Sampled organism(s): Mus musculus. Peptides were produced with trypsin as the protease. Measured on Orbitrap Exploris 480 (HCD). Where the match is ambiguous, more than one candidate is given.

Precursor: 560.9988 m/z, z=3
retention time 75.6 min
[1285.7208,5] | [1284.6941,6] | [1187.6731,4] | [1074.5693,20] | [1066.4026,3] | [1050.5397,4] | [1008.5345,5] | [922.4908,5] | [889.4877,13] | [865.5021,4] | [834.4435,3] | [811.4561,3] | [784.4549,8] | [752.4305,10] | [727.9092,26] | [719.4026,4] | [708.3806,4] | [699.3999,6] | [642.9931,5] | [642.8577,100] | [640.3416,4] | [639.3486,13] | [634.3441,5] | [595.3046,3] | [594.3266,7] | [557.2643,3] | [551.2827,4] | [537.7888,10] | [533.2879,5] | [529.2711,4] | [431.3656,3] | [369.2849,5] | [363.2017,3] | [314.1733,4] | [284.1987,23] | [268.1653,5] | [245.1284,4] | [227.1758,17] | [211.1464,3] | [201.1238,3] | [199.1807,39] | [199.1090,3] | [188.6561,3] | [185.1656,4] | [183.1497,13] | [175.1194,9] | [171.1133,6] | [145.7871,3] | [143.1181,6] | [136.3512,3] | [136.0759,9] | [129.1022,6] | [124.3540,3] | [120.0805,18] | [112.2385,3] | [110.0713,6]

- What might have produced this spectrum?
  ILGLPIGQHIYLSTR (confidence 99%)

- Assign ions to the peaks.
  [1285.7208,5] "?" | [1284.6941,6] "y11" | [1187.6731,4] "?" | [1074.5693,20] "y9" | [1066.4026,3] "?" | [1050.5397,4] "?" | [1008.5345,5] "?" | [922.4908,5] "?" | [889.4877,13] "y7" | [865.5021,4] "?" | [834.4435,3] "?" | [811.4561,3] "?" | [784.4549,8] "y14(2+)" | [752.4305,10] "y6" | [727.9092,26] "y13(2+)" | [719.4026,4] "y13-NH3(2+)" | [708.3806,4] "?" | [699.3999,6] "y12(2+)" | [642.9931,5] "?" | [642.8577,100] "y11(2+)" | [640.3416,4] "?" | [639.3486,13] "y5" | [634.3441,5] "y11-NH3(2+)" | [595.3046,3] "?" | [594.3266,7] "y10(2+)" | [557.2643,3] "?" | [551.2827,4] "?" | [537.7888,10] "y9(2+)" | [533.2879,5] "internal PIGQH" | [529.2711,4] "y9-NH3(2+)" | [431.3656,3] "?" | [369.2849,5] "?" | [363.2017,3] "y3" | [314.1733,4] "?" | [284.1987,23] "b3" | [268.1653,5] "internal GLP" | [245.1284,4] "?" | [227.1758,17] "b2" | [211.1464,3] "internal LP" | [201.1238,3] "internal LS" | [199.1807,39] "a2" | [199.1090,3] "?" | [188.6561,3] "?" | [185.1656,4] "?" | [183.1497,13] "internal LP-CO" | [175.1194,9] "y1" | [171.1133,6] "internal LG" | [145.7871,3] "?" | [143.1181,6] "internal LG-CO" | [136.3512,3] "?" | [136.0759,9] "Y immonium" | [129.1022,6] "?" | [124.3540,3] "?" | [120.0805,18] "?" | [112.2385,3] "?" | [110.0713,6] "H immonium"

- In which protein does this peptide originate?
  NADH-cytochrome b5 reductase 3 (Cyb5r3, Q9DCN2), residues 70 to 84.